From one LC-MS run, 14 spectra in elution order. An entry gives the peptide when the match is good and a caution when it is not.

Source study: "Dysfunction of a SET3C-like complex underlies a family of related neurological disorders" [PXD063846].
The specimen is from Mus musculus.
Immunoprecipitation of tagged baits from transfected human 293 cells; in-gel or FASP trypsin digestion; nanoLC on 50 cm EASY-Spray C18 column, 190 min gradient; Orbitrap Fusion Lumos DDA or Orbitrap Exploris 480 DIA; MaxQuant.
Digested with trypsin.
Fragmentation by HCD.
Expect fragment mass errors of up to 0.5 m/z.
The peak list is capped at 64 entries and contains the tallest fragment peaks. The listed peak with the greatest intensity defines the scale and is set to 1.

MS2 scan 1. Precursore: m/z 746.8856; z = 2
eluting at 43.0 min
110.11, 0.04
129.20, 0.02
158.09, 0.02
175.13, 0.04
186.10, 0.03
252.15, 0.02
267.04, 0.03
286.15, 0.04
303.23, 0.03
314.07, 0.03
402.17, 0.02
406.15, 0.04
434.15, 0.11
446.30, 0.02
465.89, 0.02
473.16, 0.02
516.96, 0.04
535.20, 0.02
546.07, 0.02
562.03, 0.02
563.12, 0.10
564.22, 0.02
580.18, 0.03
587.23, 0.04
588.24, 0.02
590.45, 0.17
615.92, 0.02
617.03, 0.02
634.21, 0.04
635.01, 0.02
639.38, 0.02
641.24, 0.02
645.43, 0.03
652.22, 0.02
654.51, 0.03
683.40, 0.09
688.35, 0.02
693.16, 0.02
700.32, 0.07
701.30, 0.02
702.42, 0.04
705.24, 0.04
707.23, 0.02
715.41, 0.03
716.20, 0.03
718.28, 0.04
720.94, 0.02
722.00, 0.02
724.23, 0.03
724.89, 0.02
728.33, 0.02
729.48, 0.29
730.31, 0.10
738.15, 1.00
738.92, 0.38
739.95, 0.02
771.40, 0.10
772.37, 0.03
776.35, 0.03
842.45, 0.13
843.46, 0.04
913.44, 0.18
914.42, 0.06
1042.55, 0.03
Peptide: [Carbamidomethyl]-QQHEAAALNAVQR
Confidence in the match: 0.75
Fragment annotation:
175.13 y(1) +R
303.23 y(2) +Q
402.17 y(3) +V
587.23 y(5) +NA
700.32 y(6) +L
771.40 y(7) +A
842.45 y(8) +A
913.44 y(9) +A
1042.55 y(10) +E
590.45 y(11)++ +H
186.10 b(1) +[Carbamidomethyl]-Q
314.07 b(2) +Q
580.18 b(4) +HE
683.40 y(6)-NH3
434.15 b(3)-NH3
563.12 b(4)-NH3
634.21 b(5)-NH3
705.24 b(6)-NH3
776.35 b(7)-NH3
738.15 p-H2O++
110.11 Imm-H
564.22 b(4)-NH3 iso1
588.24 y(5) iso1
701.30 y(6) iso1
772.37 y(7) iso1
843.46 y(8) iso1
914.42 y(9) iso1

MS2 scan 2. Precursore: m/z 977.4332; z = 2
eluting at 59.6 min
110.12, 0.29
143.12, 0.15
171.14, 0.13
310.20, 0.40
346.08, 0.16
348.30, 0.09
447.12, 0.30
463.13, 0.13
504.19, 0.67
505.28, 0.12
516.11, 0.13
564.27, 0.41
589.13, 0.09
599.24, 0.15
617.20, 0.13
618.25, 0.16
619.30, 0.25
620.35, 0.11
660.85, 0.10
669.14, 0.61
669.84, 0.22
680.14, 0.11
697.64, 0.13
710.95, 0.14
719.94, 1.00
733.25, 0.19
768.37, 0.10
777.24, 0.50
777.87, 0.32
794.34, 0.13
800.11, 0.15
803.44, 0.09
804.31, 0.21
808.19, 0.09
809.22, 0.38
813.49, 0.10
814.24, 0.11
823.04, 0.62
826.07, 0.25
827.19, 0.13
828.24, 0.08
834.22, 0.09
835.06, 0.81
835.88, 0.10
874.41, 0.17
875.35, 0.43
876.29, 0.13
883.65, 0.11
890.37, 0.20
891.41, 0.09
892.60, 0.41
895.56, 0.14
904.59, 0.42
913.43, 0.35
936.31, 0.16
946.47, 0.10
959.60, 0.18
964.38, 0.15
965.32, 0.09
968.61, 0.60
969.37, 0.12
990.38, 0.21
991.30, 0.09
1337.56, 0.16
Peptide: GLDDDTPLHDAANN[Deamidated]GHYK
Confidence in the match: 0.95
Also possible: GLDDDTPLHDAAN[Deamidated]NGHYK - 0.05
Localization is not certain.
From protein: Ankyrin repeat domain-containing protein 11 (Ankrd11, E9Q4F7)
Residues the ladder does not order: G1-L2, P7-L8
Fragment annotation, taking the likeliest candidate:
310.20 y(2) +YK
447.12 y(3) +H
504.19 y(4) +G
619.30 y(5) +N[Deamidated]
733.25 y(6) +N
804.31 y(7) +A
875.35 y(8) +A
990.38 y(9) +D
564.27 y(10)++ +H
1337.56 y(12) +PL
669.14 y(12)++
719.94 y(13)++ +T
777.24 y(14)++ +D
835.06 y(15)++ +D
892.60 y(16)++ +D
171.14 b(2) +GL
516.11 b(5) +DDD
617.20 b(6) +T
964.38 b(9) +PLH
823.04 b(16)++
904.59 b(17)++ +Y
599.24 b(6)-H2O
946.47 b(9)-H2O
143.12 a(2)
589.13 a(6)
968.61 p-H2O++
110.12 Imm-H
505.28 y(4) iso1
620.35 y(5) iso1
876.29 y(8) iso1
965.32 b(9) iso1
991.30 y(9) iso1

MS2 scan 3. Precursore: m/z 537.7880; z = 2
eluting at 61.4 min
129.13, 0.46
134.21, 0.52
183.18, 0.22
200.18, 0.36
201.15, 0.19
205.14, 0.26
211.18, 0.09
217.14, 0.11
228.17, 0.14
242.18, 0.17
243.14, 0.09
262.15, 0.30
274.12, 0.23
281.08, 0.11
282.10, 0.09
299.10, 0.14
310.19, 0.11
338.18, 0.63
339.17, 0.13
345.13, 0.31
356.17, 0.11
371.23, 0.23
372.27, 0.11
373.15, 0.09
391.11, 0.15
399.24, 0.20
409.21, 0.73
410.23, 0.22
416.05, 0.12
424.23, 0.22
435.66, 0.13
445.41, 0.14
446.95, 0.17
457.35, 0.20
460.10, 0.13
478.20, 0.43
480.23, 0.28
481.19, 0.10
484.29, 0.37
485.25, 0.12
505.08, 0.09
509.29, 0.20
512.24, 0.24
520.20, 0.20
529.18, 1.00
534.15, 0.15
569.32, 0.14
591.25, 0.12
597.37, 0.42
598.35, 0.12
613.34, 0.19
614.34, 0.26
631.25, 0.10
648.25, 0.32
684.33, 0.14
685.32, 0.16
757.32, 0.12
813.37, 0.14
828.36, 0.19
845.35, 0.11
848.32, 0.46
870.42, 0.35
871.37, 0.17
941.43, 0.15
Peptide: IKELISEGAD
Confidence in the match: 0.99
From protein: Ankyrin repeat domain-containing protein 11 (Ankrd11, E9Q4F7)
Residues the ladder does not order: I1-K2
Fragment annotation:
134.21 y(1) +D
205.14 y(2) +A
262.15 y(3) +G
391.11 y(4) +E
478.20 y(5) +S
591.25 y(6) +I
242.18 b(2) +IK
371.23 b(3) +E
484.29 b(4) +L
597.37 b(5) +I
870.42 b(8) +SEG
529.18 p-H2O++
485.25 b(4) iso1
598.35 b(5) iso1
871.37 b(8) iso1

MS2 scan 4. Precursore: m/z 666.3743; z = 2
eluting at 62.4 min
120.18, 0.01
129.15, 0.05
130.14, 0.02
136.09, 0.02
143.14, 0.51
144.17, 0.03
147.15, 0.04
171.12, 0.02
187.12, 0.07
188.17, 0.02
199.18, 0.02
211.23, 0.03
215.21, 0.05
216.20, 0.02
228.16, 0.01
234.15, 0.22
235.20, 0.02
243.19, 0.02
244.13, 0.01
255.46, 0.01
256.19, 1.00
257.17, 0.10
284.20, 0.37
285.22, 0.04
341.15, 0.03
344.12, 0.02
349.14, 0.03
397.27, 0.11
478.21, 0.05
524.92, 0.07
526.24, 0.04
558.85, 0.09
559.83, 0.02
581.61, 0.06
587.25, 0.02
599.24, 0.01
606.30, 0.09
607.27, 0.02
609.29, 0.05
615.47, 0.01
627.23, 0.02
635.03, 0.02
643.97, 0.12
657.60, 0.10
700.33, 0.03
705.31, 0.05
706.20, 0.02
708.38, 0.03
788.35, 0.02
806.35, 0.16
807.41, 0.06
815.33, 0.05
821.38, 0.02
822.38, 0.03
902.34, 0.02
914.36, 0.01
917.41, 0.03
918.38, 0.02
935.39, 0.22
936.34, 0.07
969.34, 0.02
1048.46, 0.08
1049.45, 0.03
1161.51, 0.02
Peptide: [Carbamidomethyl]-LILETVKEDSK
Confidence in the match: 0.90
From protein: Ankyrin repeat domain-containing protein 11 (Ankrd11, E9Q4F7)
Residues the ladder does not order: none
Fragment annotation:
147.15 y(1) +K
234.15 y(2) +S
349.14 y(3) +D
478.21 y(4) +E
606.30 y(5) +K
705.31 y(6) +V
806.35 y(7) +T
935.39 y(8) +E
1048.46 y(9) +L
524.92 y(9)++
171.12 b(1) +[Carbamidomethyl]-L
284.20 b(2) +I
397.27 b(3) +L
526.24 b(4) +E
627.23 b(5) +T
129.15 y(1)-H2O
917.41 y(8)-H2O
609.29 b(5)-H2O
708.38 b(6)-H2O
143.14 a(1)
256.19 a(2)
657.60 p-H2O++
607.27 y(5) iso1
706.20 y(6) iso1
807.41 y(7) iso1
936.34 y(8) iso1
1049.45 y(9) iso1

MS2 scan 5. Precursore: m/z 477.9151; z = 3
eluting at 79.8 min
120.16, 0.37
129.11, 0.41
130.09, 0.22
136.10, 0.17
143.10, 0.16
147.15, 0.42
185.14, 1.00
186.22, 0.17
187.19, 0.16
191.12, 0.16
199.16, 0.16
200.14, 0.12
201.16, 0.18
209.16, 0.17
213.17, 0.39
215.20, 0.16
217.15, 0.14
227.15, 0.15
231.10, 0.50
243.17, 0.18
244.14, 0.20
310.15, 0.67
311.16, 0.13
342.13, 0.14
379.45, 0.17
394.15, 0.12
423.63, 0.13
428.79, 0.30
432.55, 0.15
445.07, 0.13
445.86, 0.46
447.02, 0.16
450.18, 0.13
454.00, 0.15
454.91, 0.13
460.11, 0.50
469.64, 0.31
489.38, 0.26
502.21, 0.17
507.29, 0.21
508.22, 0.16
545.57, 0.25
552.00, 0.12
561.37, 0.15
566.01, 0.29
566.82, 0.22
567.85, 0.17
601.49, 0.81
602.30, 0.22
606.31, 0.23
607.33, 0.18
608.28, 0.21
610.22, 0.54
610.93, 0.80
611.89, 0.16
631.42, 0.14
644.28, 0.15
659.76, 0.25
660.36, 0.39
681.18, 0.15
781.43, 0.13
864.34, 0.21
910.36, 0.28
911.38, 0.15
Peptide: LVELLMH[Carbamidomethyl]NDYK
Confidence in the match: 0.40
Also possible: LVELLM[Carbamidomethyl]HNDYK - 0.25; LVELLMHND[Carbamidomethyl]YK - 0.05
Localization is not certain.
Fragment annotation, taking the likeliest candidate:
147.15 y(1) +K
310.15 y(2) +Y
864.34 y(6)
432.55 y(6)++
489.38 y(7)++ +L
610.22 y(9)++ +EL
659.76 y(10)++ +V
213.17 b(2) +LV
342.13 b(3) +E
129.11 y(1)-H2O
185.14 a(2)
136.10 Imm-Y

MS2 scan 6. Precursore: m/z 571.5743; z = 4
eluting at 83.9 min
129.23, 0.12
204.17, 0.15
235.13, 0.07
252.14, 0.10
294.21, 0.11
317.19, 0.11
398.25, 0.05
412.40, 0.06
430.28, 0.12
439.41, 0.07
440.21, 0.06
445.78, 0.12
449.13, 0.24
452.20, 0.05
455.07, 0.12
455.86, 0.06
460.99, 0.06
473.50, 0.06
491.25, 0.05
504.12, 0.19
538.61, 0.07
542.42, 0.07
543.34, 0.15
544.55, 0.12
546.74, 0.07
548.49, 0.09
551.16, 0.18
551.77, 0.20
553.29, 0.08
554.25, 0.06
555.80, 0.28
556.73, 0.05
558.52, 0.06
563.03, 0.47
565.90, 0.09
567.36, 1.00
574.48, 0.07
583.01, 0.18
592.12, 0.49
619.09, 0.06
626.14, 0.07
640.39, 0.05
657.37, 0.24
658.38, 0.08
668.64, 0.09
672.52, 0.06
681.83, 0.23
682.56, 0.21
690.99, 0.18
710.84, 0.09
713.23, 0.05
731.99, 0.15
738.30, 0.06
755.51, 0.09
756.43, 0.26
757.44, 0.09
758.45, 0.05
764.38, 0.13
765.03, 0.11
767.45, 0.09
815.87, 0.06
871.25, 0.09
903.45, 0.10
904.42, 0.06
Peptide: no peptide assigned

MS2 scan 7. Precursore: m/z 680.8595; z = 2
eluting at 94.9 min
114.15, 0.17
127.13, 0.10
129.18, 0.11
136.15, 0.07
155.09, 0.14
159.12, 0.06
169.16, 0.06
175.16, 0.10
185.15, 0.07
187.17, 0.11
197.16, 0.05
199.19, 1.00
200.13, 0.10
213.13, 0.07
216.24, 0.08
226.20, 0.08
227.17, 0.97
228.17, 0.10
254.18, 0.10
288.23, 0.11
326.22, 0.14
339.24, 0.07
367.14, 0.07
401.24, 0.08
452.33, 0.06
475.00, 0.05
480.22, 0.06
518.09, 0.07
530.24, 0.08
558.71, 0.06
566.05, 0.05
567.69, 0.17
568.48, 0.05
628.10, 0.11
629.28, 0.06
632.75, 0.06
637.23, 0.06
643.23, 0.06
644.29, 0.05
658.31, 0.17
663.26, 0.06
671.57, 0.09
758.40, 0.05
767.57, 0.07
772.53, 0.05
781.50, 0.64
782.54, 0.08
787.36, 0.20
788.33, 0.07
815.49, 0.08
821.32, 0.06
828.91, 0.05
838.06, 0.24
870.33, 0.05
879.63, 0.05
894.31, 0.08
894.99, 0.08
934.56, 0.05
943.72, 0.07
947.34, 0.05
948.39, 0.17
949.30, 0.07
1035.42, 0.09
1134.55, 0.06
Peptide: LIVSC[Carbamidomethyl]EQ[Deamidated]EILR
Confidence in the match: 0.55
Fragment annotation:
175.16 y(1) +R
288.23 y(2) +L
401.24 y(3) +I
530.24 y(4) +E
948.39 y(7) +C[Carbamidomethyl]EQ[Deamidated]
1035.42 y(8) +S
1134.55 y(9) +V
567.69 y(9)++
227.17 b(2) +LI
326.22 b(3) +V
199.19 a(2)
949.30 y(7) iso1

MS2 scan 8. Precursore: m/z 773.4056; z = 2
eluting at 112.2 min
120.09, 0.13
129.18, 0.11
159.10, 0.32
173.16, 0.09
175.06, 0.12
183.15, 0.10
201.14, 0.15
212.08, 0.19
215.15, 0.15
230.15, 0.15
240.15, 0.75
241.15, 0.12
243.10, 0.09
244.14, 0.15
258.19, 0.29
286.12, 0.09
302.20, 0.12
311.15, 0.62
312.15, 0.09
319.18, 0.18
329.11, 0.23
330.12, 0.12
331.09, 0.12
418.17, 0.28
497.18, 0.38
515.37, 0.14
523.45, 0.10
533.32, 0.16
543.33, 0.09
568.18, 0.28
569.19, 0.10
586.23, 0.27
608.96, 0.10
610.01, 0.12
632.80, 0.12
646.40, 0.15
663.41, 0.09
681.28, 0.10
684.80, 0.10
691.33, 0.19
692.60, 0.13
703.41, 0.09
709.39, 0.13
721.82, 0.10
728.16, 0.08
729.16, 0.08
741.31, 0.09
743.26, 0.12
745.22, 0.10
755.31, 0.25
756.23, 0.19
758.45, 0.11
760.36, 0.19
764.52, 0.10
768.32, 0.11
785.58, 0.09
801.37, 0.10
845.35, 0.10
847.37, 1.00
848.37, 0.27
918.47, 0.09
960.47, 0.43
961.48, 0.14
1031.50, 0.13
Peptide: E[Carbamidomethyl]AAWAISNLTISGR
Confidence in the match: 0.40
Also possible: [Carbamidomethyl]-EAAWAISNLTISGR - 0.10
Localization is not certain.
Fragment annotation, taking the likeliest candidate:
175.06 y(1) +R
319.18 y(3) +SG
533.32 y(5) +TI
646.40 y(6) +L
760.36 y(7) +N
847.37 y(8) +S
960.47 y(9) +I
1031.50 y(10) +A
258.19 b(2) +E[Carbamidomethyl]A
329.11 b(3) +A
586.23 b(5) +WA
240.15 b(2)-H2O
311.15 b(3)-H2O
497.18 b(4)-H2O
568.18 b(5)-H2O
681.28 b(6)-H2O
768.32 b(7)-H2O
230.15 a(2)
764.52 p-H2O++
569.19 b(5)-H2O iso1
848.37 y(8) iso1
961.48 y(9) iso1

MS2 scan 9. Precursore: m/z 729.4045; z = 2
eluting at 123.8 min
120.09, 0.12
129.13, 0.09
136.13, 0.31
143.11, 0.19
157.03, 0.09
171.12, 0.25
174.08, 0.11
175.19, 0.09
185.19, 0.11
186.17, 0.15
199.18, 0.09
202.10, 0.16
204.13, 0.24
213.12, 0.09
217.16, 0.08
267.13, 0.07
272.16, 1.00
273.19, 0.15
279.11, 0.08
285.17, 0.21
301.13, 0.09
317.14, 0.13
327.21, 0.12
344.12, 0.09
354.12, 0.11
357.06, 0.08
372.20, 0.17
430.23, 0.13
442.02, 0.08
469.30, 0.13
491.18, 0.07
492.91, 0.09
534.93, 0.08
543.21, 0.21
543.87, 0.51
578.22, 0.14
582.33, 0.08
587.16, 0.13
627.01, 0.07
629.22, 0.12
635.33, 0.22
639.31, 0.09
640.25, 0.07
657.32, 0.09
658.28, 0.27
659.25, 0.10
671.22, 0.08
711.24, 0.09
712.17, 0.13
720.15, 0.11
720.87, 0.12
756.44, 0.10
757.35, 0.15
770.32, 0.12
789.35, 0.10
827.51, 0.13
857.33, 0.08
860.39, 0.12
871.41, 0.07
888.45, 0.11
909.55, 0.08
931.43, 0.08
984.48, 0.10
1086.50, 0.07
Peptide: VANSPTMVN[Deamidated]LLLGK
Confidence in the match: 0.95
From protein: Ankyrin repeat domain-containing protein 11 (Ankrd11, E9Q4F7)
Residues the ladder does not order: V1-A2, G13-K14
Fragment annotation:
204.13 y(2) +GK
317.14 y(3) +L
430.23 y(4) +L
543.21 y(5) +L
658.28 y(6) +N[Deamidated]
757.35 y(7) +V
888.45 y(8) +M
1086.50 y(10) +PT
543.87 y(10)++
171.12 b(2) +VA
285.17 b(3) +N
372.20 b(4) +S
469.30 b(5) +P
129.13 y(1)-H2O
186.17 y(2)-H2O
871.41 y(8)-NH3
534.93 y(10)-H2O++
267.13 b(3)-H2O
354.12 b(4)-H2O
143.11 a(2)
344.12 a(4)
659.25 y(6) iso1

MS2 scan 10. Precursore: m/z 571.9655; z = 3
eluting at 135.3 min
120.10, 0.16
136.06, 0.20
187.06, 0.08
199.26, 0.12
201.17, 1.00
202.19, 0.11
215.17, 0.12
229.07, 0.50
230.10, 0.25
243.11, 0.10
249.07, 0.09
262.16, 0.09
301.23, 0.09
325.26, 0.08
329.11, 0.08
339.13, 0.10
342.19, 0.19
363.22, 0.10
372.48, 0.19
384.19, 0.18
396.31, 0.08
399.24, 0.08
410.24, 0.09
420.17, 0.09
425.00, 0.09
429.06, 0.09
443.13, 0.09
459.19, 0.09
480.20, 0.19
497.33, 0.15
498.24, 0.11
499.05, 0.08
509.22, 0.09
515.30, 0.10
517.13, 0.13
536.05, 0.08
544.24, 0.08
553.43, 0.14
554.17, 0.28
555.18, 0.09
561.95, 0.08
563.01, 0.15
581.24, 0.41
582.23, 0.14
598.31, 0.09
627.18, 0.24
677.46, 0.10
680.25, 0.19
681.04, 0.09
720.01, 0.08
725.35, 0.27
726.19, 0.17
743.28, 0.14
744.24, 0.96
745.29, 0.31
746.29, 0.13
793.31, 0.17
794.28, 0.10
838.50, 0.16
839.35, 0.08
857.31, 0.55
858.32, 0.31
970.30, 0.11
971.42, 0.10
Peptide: DLITQATLLYTM[Oxidation]ADK isolated at M+1
Confidence in the match: 0.99
From protein: RNA polymerase-associated protein CTR9 homolog (Ctr9, Q62018)
Residues the ladder does not order: D1-L2, Q5-A6, T7-L8, M12-A13, D14-K15
Fragment annotation:
262.16 y(2) +DK
480.20 y(4) +M[Oxidation]A
581.24 y(5) +T
744.24 y(6) +Y
857.31 y(7) +L
536.05 y(9)++ +TL
229.07 b(2) +DL
342.19 b(3) +I
443.13 b(4) +T
725.35 b(7)-H2O
363.22 b(7)-H2O++
201.17 a(2)
429.06 y(7)++ or b(8)++
743.28 b(7) or y(13)++
136.06 Imm-Y
582.23 y(5) iso1
745.29 y(6) iso1
858.32 y(7) iso1

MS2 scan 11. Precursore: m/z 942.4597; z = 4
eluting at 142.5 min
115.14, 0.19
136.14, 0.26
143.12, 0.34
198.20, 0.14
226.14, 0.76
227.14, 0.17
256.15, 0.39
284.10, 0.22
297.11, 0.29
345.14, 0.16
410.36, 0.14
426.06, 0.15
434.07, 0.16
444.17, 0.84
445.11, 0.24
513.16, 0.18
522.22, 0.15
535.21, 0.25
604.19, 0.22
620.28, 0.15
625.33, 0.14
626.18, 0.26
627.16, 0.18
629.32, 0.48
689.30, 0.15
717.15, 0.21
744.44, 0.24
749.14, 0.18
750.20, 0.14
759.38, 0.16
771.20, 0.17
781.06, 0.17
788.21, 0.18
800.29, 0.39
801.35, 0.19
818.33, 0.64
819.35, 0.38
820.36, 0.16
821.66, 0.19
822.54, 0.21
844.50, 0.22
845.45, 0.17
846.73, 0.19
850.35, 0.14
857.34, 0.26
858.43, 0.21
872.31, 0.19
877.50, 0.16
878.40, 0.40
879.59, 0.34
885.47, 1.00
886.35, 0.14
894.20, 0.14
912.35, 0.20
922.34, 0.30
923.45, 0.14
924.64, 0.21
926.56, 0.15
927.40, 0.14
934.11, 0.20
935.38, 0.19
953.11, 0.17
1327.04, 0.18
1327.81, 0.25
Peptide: [Carbamidomethyl]-ILC[Carbamidomethyl]C[Carbamidomethyl]ITPQAPQC[Carbamidomethyl]YAEYVTYTGSYLLDGKPLSK
Confidence in the match: 0.35
Fragment annotation:
629.32 y(6)
744.44 y(7) +D
857.34 y(8) +L
953.11 y(17)++
1327.04 y(23)++
885.47 y(23)+++
284.10 b(2) +[Carbamidomethyl]-IL
604.19 b(4) +C[Carbamidomethyl]C[Carbamidomethyl]
717.15 b(5) +I
818.33 b(6) +T
800.29 b(6)-H2O
143.12 a(1)
256.15 a(2)
689.30 a(5)
444.17 y(4) or b(3)
136.14 Imm-Y
801.35 b(6)-H2O iso1
819.35 b(6) iso1

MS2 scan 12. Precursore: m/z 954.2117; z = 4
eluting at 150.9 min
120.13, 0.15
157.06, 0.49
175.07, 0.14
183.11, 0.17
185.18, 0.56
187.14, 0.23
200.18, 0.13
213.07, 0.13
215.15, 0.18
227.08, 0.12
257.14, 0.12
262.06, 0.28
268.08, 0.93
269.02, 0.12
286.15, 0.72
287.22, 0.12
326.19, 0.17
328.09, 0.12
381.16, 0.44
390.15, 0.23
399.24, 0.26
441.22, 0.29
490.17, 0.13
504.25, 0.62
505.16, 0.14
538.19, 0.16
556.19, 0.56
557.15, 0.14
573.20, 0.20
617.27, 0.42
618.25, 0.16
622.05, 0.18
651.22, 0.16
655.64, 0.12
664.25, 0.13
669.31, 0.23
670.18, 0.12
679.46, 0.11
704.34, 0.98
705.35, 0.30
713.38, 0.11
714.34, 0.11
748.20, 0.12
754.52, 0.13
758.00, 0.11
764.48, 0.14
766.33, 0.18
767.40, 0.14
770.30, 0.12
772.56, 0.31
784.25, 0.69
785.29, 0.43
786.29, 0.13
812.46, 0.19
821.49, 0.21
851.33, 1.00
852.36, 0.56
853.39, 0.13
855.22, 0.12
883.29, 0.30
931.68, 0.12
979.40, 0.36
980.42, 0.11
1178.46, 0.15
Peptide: AITLPEEFHDFDQPLPDLDDIDVAQQFSLNQSR
Confidence in the match: 0.90
From protein: Double-strand-break repair protein rad21 homolog (Rad21, Q61550)
Residues the ladder does not order: A1-I2, P5-Q13, P14-V23, A24-Q25
Fragment annotation:
175.07 y(1) +R
262.06 y(2) +S
390.15 y(3) +Q
504.25 y(4) +N
617.27 y(5) +L
704.34 y(6) +S
851.33 y(7) +F
979.40 y(8) +Q
490.17 y(8)++
1178.46 y(10) +AQ
185.18 b(2) +AI
286.15 b(3) +T
399.24 b(4) +L
772.56 b(13)++
268.08 b(3)-H2O
381.16 b(4)-H2O
157.06 a(2) or y(1)-H2O
120.13 Imm-F
505.16 y(4) iso1
618.25 y(5) iso1
705.35 y(6) iso1
852.36 y(7) iso1
980.42 y(8) iso1

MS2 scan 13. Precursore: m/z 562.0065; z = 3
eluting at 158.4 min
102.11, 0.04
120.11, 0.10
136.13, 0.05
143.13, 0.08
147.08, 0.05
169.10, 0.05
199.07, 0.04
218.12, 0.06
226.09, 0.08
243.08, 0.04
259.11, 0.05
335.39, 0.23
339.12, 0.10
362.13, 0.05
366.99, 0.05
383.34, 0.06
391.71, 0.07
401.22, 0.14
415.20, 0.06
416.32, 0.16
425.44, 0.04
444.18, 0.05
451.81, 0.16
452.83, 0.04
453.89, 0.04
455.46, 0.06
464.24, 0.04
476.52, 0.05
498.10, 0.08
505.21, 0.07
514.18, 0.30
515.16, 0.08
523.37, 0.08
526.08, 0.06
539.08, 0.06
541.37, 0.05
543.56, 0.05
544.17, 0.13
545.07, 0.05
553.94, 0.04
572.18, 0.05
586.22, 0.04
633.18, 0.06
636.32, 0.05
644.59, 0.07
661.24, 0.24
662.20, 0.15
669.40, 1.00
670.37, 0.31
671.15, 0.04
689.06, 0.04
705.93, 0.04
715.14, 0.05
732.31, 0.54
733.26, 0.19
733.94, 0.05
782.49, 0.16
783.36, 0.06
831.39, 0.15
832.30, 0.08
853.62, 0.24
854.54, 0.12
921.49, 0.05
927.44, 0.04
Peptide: [Carbamidomethyl]-ITELFAVALPQLLAK
Confidence in the match: 0.70
Fragment annotation:
147.08 y(1) +K
218.12 y(2) +A
444.18 y(4) +LL
669.40 y(6) +PQ
335.39 y(6)++
782.49 y(7) +L
391.71 y(7)++
853.62 y(8) +A
401.22 b(3) +[Carbamidomethyl]-ITE
514.18 b(4) +L
661.24 b(5) +F
732.31 b(6) +A
831.39 b(7) +V
416.32 b(7)++
451.81 b(8)++ +A
733.94 b(13)++
143.13 a(1)
120.11 Imm-F
515.16 b(4) iso1
670.37 y(6) iso1
733.26 b(6) iso1
783.36 y(7) iso1
832.30 b(7) iso1
854.54 y(8) iso1

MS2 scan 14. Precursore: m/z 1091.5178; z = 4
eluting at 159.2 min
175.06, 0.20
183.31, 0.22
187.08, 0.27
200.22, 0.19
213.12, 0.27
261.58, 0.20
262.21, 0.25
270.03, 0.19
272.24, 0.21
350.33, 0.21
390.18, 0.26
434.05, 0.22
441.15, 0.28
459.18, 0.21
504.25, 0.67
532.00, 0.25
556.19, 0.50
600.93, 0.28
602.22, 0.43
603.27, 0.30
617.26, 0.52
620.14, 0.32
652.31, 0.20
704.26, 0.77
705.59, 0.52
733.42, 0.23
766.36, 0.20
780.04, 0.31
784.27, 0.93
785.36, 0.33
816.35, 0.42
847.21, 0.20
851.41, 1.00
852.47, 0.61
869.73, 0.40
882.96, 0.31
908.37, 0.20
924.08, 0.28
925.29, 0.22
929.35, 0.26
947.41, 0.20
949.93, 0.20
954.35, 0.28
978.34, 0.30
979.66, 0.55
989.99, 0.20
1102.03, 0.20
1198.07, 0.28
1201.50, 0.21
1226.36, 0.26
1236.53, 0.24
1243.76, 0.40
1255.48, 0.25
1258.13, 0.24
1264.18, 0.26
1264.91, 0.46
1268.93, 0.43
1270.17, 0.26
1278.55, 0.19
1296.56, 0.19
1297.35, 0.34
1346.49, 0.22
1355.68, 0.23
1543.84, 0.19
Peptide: EAAYNAITLPEEFHDFDQPLPDLDDIDVAQQFSLNQSR isolated at M+1
Confidence in the match: 0.85
From protein: Double-strand-break repair protein rad21 homolog (Rad21, Q61550)
Residues the ladder does not order: E1-A3, Y4-A6, T8-L9, P10-Q30
Fragment annotation:
175.06 y(1) +R
262.21 y(2) +S
390.18 y(3) +Q
504.25 y(4) +N
617.26 y(5) +L
704.26 y(6) +S
851.41 y(7) +F
979.66 y(8) +Q
272.24 b(3) +EAA
620.14 b(6) +YNA
733.42 b(7) +I
947.41 b(9) +TL
602.22 b(6)-H2O
816.35 b(8)-H2O
929.35 b(9)-H2O
852.47 y(7) iso1